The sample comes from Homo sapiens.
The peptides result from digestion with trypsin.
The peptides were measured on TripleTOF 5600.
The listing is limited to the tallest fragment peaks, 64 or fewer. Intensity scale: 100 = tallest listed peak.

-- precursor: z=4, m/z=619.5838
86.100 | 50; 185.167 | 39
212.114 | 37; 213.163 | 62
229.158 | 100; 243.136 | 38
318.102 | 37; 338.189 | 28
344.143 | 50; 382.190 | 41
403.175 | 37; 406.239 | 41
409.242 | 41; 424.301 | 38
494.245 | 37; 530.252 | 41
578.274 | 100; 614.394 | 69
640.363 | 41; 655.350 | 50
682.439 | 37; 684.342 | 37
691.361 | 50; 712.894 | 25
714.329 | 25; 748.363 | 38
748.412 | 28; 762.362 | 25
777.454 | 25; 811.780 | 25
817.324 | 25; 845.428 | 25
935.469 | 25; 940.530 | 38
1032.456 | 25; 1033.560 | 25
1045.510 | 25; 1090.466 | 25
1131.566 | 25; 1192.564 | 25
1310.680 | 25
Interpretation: IAMLEPLTVDLNPQYYLLVNR
Est. probability: 90%
Mods: none
Molecular formula: C114H183N27O32S
Calculated monoisotopic mass: 2474.3243 Da
Matched intensity: 13%
From protein: KIF-binding protein (KIFBP, Q96EK5)
Location: 451-471
Residues the ladder does not order: I1-P6, L7-N12, P13-Q14, L17-R21
Ions assigned: 614.394 is y(5); 655.350 is b(6); 940.530 is y(7); 777.454 is y(6); 1310.680 is b(12)